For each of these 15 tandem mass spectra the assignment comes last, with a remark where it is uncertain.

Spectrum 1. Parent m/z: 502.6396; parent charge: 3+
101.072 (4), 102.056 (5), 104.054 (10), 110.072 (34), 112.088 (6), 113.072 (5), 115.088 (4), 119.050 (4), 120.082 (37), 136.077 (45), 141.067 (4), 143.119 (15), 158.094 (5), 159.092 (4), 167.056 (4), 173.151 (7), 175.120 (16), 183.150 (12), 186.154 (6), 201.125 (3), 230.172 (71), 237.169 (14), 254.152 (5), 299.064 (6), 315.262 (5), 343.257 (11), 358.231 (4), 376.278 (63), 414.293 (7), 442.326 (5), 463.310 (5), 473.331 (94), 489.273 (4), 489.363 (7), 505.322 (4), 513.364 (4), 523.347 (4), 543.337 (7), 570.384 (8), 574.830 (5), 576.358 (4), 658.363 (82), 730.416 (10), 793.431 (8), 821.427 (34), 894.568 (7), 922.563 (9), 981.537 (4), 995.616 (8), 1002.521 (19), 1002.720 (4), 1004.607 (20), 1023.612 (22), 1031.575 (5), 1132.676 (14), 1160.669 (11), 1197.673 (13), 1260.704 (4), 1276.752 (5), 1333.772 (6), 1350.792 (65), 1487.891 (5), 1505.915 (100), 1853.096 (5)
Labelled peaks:
y(1) +K[TMT6plex] 376.278
y(2) +P 473.331
y(2) 2+ 237.169
b(1) +[TMT6plex]-L 343.257
b(2) +A 414.293
b(3) +E 543.337
b(4) +D 658.363
b(5) +Y 821.427
b(7) +PL 1031.575
a(1) 315.262
a(5) 793.431
immonium E 102.056
immonium Y 136.077
whole tag 230.172
Sequence: [TMT6plex]-LAEDYPLPK[TMT6plex] via the M+2 peak (prob. 0.90)
Source protein: DNA polymerase I (polA, Q0K851)

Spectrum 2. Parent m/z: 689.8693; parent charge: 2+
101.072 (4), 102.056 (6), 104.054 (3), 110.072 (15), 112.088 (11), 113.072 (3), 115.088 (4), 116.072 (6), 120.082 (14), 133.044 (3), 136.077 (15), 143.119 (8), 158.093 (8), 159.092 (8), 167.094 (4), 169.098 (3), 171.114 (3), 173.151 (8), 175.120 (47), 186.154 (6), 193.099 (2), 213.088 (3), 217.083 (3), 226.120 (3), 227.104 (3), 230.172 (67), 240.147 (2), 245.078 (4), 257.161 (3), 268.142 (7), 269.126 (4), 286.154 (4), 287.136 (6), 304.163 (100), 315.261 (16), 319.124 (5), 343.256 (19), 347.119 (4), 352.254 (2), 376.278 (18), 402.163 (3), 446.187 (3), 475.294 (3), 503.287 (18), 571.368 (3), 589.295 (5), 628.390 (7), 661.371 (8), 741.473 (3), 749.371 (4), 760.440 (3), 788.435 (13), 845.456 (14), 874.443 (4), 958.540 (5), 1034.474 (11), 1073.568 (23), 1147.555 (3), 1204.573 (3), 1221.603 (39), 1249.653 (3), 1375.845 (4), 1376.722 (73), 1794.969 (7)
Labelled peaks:
y(1) +R 175.120
y(2) +E 304.163
y(5) +GLD 589.295
y(7) +WV 874.443
y(8) +C[Carbamidomethyl] 1034.474
b(1) +[TMT6plex]-I 343.256
b(2) +C[Carbamidomethyl] 503.287
b(4) +WV 788.435
b(5) +G 845.456
b(6) +L 958.540
b(7) +D 1073.568
y(1)-NH3 158.093
y(2)-H2O 286.154
y(2)-NH3 287.136
y(3)-NH3 402.163
a(1) 315.261
a(2) 475.294
a(3) 661.371
a(4) 760.440
p 1376.722
int. GL-CO 143.119
int. GL 171.114
int. DE-CO 217.083
int. DE 245.078
int. C[Carbamidomethyl]W-CO 319.124
int. C[Carbamidomethyl]W 347.119
int. C[Carbamidomethyl]WV 446.187
immonium E 102.056
immonium R-NH3 112.088
immonium C(cam) 133.044
immonium W 159.092
whole tag 230.172
Sequence: [TMT6plex]-IC[Carbamidomethyl]WVGLDER via the M+2 peak (prob. 0.99)
Source protein: Urocanate hydratase (hutU1, Q0K7C9)

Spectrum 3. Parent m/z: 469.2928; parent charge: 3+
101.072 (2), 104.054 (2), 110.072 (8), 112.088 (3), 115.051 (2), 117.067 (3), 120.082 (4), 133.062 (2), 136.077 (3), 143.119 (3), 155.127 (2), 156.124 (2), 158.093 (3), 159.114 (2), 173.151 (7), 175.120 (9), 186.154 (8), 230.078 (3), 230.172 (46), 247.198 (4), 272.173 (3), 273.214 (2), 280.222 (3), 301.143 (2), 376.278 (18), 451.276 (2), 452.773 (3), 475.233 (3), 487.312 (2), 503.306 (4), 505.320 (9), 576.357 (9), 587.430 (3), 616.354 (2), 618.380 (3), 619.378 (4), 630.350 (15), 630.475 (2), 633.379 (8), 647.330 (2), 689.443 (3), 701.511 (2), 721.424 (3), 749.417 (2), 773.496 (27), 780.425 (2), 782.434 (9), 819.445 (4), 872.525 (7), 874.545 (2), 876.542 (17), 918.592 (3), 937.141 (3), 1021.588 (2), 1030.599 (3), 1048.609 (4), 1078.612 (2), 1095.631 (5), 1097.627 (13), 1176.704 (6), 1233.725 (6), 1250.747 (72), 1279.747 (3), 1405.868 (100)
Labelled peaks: nothing assigned
Sequence: none found

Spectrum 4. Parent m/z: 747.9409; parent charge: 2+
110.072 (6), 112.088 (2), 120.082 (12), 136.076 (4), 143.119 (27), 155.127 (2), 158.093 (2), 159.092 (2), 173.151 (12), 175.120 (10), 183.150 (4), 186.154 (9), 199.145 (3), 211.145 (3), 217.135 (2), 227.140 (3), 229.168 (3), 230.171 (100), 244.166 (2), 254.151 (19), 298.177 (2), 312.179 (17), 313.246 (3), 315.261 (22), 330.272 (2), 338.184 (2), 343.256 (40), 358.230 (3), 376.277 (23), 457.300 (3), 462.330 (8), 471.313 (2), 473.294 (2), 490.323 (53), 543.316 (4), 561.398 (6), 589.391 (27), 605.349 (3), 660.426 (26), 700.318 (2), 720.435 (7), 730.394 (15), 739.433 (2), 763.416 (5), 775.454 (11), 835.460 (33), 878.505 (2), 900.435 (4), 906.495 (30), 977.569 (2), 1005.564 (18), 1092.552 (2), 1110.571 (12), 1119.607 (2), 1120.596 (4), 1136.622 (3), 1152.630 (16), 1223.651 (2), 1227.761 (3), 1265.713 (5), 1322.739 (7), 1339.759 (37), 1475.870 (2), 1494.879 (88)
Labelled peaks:
y(1) +K[TMT6plex] 376.277
y(4) +AVN 660.426
y(5) +D 775.454
y(8) +FVM 1152.630
b(1) +[TMT6plex]-L 343.256
b(2) +F 490.323
b(3) +V 589.391
b(4) +M 720.435
b(5) +D 835.460
b(6) +A 906.495
b(7) +V 1005.564
b(8) +N 1119.607
y(2)-NH3 473.294
a(1) 315.261
a(2) 462.330
a(3) 561.398
a(6) 878.505
a(7) 977.569
p-NH3 2+ 739.433
p 1494.879
immonium F 120.082
whole tag 230.171
Sequence: [TMT6plex]-LFVMDAVNK[TMT6plex] (prob. 0.99)
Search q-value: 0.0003
Cleavage: one end was not made by the enzyme

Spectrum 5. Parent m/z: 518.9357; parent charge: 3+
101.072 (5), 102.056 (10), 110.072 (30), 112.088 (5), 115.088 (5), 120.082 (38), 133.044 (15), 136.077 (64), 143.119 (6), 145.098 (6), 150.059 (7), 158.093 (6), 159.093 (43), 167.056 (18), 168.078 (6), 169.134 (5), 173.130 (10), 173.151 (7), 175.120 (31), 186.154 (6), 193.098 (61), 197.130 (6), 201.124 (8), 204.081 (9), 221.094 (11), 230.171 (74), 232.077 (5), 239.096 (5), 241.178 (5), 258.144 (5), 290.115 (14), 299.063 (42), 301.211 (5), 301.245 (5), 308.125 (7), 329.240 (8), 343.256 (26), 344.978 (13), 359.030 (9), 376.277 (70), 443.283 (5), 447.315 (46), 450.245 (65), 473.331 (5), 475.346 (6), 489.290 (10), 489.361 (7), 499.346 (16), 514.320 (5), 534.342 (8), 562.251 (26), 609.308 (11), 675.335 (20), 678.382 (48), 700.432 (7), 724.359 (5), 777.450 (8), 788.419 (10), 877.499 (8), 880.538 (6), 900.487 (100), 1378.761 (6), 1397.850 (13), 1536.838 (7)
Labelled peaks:
y(1) +K[TMT6plex] 376.277
y(2) +A 447.315
y(4) +C[Carbamidomethyl]A 678.382
y(5) +V 777.450
b(2) +GY 221.094
b(3) +S 308.125
b(3)-H2O 290.115
a(2) 193.098
int. SLG 258.144
immonium C(cam) 133.044
immonium Y 136.077
immonium W 159.093
whole tag 230.171
Sequence: GYSLGNWVC[Carbamidomethyl]AAK[TMT6plex] (prob. 0.99)
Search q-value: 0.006
Source protein: Lysozyme C (LYZ, P00698)

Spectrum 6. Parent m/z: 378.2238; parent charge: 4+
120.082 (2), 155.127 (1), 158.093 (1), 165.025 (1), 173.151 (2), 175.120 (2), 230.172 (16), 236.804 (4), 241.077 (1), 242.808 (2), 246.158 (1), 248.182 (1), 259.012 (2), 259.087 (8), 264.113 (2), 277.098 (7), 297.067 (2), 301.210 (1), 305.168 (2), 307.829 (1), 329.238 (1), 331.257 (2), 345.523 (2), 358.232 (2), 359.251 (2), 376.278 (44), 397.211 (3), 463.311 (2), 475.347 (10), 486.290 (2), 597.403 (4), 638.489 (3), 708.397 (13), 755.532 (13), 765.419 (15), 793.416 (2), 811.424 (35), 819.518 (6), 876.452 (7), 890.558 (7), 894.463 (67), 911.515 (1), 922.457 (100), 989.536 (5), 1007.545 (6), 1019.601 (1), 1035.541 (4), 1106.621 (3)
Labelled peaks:
y(1) +K[TMT6plex] 376.278
y(2) +V 475.347
y(6) 911.515
b(1) +[TMT6plex]-Q 358.232
b(3) +AG 486.290
b(7) 922.457
b(8) +L 1035.541
y(1)-NH3 359.251
a(7) 894.463
a(8) 1007.545
whole tag 230.172
Sequence: [TMT6plex]-QAGLVGELVK[TMT6plex] with a calcium ion in place of two protons (+37.947 Da); the site is not settled (prob. 0.90)
Source protein: Large ribosomal subunit protein uL15 (rplO, Q0K638)

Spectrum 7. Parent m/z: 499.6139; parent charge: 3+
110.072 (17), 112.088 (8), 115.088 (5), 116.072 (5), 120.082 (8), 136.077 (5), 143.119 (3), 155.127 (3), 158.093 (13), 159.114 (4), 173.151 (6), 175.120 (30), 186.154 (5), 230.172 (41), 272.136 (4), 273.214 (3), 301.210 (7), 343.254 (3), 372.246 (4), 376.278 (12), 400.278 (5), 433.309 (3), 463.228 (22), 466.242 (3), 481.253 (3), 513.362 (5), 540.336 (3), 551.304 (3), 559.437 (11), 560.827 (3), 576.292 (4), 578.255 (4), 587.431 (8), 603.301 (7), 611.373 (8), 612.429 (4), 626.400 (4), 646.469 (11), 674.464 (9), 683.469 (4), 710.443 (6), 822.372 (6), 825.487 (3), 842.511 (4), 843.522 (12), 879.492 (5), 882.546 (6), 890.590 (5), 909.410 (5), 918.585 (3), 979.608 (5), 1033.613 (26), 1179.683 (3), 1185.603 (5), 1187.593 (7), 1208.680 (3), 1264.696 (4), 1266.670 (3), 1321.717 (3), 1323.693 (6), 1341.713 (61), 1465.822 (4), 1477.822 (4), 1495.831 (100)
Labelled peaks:
y(1) +R 175.120
y(5) 463.228
y(6) +D 578.255
y(8) +PF 822.372
y(9) +S 909.410
b(1) +[TMT6plex]-K[TMT6plex] 587.431
b(2) +S 674.464
b(4) +PF 918.585
b(5) +D 1033.613
b(6) 2+ +S 560.827
b(8) +SG 1264.696
b(9) +G 1321.717
y(1)-NH3 158.093
y(3)-NH3 272.136
a(1) 559.437
a(2) 646.469
a(4) 890.590
p 1495.831
immonium R-NH3 112.088
immonium F 120.082
whole tag 230.172
Sequence: [TMT6plex]-K[TMT6plex]SPFDSSGGR via the M+1 peak (prob. 0.99)
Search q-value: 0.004
Source protein: Peptide chain release factor 2 (prfB, A0AAE5ZBJ8)

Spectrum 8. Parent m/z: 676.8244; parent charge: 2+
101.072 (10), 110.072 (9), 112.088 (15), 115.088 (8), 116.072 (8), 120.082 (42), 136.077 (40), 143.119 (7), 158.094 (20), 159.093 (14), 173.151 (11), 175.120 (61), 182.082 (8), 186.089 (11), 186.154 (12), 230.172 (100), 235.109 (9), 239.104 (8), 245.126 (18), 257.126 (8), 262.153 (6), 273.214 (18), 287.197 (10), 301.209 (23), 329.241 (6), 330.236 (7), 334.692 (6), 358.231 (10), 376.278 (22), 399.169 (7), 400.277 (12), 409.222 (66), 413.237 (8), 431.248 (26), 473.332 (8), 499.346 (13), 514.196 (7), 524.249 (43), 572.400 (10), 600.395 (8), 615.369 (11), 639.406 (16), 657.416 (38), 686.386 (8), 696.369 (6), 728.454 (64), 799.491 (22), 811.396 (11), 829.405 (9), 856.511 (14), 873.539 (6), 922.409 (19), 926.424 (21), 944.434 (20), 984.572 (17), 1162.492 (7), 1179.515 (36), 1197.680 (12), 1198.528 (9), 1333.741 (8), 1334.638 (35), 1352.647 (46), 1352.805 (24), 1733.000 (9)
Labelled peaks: nothing assigned
Sequence: unknown

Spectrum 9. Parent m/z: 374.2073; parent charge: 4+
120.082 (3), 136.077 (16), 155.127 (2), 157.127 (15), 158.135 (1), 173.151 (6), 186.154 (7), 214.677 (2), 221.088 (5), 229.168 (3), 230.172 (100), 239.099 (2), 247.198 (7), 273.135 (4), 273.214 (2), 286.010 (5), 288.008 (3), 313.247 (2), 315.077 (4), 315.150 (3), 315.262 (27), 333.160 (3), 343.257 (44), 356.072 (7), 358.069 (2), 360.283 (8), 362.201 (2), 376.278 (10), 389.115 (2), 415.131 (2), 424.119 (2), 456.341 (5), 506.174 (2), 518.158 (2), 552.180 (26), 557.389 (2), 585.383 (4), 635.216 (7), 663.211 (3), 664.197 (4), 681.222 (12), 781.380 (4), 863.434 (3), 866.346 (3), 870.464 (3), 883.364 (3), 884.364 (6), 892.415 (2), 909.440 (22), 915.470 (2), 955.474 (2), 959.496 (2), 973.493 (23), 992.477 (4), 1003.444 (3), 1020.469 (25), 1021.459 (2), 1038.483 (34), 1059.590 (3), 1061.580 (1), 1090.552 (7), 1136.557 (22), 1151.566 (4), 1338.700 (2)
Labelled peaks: nothing assigned
Sequence: not identified

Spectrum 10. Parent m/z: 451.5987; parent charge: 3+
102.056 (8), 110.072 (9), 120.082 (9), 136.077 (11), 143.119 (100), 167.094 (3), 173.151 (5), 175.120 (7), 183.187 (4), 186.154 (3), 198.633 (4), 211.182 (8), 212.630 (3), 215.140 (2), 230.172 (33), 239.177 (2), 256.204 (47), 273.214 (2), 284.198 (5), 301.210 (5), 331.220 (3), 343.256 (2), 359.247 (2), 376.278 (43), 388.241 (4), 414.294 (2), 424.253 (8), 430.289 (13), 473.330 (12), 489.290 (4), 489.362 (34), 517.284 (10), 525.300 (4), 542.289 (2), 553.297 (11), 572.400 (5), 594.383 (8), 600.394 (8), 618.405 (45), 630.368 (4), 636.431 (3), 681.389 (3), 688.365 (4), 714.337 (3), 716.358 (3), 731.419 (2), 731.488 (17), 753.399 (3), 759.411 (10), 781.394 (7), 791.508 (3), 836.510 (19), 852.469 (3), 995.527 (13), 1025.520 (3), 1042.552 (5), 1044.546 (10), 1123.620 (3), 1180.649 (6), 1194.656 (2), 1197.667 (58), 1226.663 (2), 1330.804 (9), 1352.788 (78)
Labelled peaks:
y(1) +K[TMT6plex] 376.278
y(2) +P 473.330
y(3) +V 572.400
y(5) +LE[Cation:Na] 836.510
b(1) +[TMT6plex]-A 301.210
b(2) +S 388.241
b(3) +E 517.284
b(4) +L 630.368
b(5) +E[Cation:Na] 781.394
y(1)-NH3 359.247
a(1) 273.214
a(3) 489.290
a(5) 753.399
p 1352.788
immonium E 102.056
whole tag 230.172
Sequence: [TMT6plex]-ASELEVPK[TMT6plex] and a sodium ion in place of a proton (+21.982 Da), position not fixed by the fragments (prob. 0.90)
Source protein: Trigger factor (tig, Q0KBK5)

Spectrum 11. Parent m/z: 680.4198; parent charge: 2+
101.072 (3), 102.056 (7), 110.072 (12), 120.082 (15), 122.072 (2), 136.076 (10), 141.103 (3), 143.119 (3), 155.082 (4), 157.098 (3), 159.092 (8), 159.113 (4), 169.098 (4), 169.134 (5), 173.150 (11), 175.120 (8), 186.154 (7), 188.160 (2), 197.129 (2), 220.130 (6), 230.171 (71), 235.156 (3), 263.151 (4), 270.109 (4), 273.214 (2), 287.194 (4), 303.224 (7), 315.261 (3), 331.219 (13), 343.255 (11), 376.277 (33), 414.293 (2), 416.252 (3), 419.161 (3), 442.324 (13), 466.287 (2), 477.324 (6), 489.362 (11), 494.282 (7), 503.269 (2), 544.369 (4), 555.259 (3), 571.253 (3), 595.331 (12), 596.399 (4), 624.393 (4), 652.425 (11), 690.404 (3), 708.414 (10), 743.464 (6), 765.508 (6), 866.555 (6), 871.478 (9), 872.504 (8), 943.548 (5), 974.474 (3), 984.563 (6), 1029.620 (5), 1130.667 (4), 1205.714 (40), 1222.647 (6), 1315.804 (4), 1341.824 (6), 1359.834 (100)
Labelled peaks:
y(1) +K[TMT6plex] 376.277
y(2) +L 489.362
y(3) +Y 652.425
y(4) +L 765.508
y(5) +T 866.555
y(6) +Y 1029.620
b(1) +[TMT6plex]-T 331.219
b(2) +Y 494.282
b(3) +T 595.331
b(4) +L 708.414
b(5) +Y 871.478
b(6) +L 984.563
b(4)-H2O 690.404
a(1) 303.224
a(2) 466.287
p 1359.834
immonium Y 136.076
whole tag 230.171
Sequence: [TMT6plex]-TYTLYLK[TMT6plex] (prob. 0.99)
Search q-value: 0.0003
Source protein: DNA starvation/stationary phase protection protein (H16_A3108, Q0K738)
Cleavage: one end was not made by the enzyme

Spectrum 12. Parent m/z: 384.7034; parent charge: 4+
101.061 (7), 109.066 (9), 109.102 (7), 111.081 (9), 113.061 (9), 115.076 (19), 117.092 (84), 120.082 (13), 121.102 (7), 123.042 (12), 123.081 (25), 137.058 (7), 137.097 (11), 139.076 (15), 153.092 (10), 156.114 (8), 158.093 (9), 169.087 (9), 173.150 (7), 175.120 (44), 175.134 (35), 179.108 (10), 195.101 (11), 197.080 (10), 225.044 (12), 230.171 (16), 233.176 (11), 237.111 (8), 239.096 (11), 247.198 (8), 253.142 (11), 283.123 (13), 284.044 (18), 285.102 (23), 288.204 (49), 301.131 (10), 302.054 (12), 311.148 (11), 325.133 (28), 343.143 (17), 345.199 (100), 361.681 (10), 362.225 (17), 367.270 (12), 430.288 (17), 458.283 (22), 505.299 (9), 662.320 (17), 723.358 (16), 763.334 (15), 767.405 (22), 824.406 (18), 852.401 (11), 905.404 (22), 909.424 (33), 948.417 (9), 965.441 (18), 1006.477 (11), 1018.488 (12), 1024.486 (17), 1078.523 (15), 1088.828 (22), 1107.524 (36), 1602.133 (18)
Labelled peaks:
y(1) +R 175.120
y(2) +L 288.204
y(8) 965.441
y(9) +L 1078.523
b(1) +[TMT6plex]-D 345.199
b(2) +I 458.283
b(5) +LNE[Cation:Ca] 852.401
b(6) +G 909.424
b(7) +P 1006.477
y(1)-NH3 158.093
y(8)-NH3 948.417
a(2) 430.288
a(5) 824.406
whole tag 230.171
Sequence: [TMT6plex]-DILNEGPEILR plus a calcium ion in place of two protons (+37.947 Da), site not determined (prob. 0.90)

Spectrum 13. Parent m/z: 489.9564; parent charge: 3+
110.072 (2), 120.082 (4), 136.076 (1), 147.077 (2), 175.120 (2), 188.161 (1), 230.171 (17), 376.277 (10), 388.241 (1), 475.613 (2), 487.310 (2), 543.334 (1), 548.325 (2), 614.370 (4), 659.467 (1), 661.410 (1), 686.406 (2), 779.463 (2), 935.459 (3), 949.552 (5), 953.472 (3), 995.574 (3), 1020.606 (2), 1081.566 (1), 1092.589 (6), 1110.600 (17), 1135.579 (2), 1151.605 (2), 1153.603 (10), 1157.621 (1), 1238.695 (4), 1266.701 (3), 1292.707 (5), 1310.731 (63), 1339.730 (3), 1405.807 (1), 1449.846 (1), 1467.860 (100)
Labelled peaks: nothing assigned
Sequence: no peptide assigned

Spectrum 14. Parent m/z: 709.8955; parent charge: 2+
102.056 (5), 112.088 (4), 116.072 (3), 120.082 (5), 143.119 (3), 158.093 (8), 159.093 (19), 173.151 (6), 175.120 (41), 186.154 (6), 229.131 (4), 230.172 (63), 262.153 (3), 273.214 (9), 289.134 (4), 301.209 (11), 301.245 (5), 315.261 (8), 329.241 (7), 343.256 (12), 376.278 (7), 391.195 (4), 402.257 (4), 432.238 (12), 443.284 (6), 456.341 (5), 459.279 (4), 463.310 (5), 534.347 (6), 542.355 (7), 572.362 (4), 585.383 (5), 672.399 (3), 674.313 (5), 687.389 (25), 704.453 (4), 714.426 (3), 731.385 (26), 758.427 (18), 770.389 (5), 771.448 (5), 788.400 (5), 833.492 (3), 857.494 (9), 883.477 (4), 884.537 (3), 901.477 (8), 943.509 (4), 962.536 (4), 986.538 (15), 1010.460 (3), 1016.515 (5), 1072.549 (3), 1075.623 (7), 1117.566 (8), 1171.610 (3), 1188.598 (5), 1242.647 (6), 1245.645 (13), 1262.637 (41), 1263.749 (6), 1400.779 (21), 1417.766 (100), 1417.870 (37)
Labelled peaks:
y(1) +R 175.120
y(3) +WA 432.238
y(6) +AVE 731.385
y(9) +GLD 1016.515
y(10) +T 1117.566
b(1) +[TMT6plex]-A 301.209
b(2) +T 402.257
b(3) +G 459.279
b(4) +L 572.362
b(5) +D 687.389
b(6) +A 758.427
b(7) +V 857.494
b(8) +E 986.538
y(1)-NH3 158.093
y(2)-NH3 229.131
a(1) 273.214
p 1417.766
immonium E 102.056
immonium R-NH3 112.088
immonium W 159.093
whole tag 230.172
Sequence: [TMT6plex]-ATGLDAVEWAR via the M+1 peak (prob. 0.90)
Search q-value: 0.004
Source protein: Imidazole glycerol phosphate synthase subunit HisF (hisF, Q0K693)

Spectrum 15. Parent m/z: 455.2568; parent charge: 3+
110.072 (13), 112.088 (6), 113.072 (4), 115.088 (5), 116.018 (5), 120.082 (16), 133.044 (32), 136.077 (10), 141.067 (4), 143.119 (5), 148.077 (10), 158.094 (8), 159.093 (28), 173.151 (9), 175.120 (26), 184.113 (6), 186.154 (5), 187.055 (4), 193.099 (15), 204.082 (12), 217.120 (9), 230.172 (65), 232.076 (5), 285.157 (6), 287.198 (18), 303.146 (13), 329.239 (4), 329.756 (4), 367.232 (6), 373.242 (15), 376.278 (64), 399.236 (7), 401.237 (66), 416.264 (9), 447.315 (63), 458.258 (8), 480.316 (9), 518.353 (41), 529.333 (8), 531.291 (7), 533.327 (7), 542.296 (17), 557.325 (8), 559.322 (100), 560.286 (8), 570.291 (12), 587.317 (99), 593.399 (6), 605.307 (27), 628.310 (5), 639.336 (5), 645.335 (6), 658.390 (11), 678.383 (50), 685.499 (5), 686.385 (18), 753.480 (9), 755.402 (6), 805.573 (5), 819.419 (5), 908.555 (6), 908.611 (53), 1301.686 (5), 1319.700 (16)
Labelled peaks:
y(1) +K[TMT6plex] 376.278
y(2) +A 447.315
y(3) +A 518.353
y(4) +C[Carbamidomethyl] 678.383
b(2) +[TMT6plex]-GN 401.237
b(3) +W 587.317
b(4) +V 686.385
b(3)-NH3 570.291
a(2) 373.242
a(3) 559.322
a(4) 658.390
int. C[Carbamidomethyl]A-CO 204.082
int. C[Carbamidomethyl]A 232.076
immonium C(cam) 133.044
immonium W 159.093
whole tag 230.172
Sequence: [TMT6plex]-GNWVC[Carbamidomethyl]AAK[TMT6plex] (prob. 0.99)
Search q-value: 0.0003
Source protein: Lysozyme C (LYZ, P00698)
Cleavage: one end was not made by the enzyme

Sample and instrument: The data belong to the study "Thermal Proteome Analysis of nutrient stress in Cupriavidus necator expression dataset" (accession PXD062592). This sample is of Cupriavidus necator H16 origin. Digestion was done with trypsin. The instrument in this experiment was Q Exactive. Processing: isotope clusters collapsed and converted to charge 1; other peaks left as measured.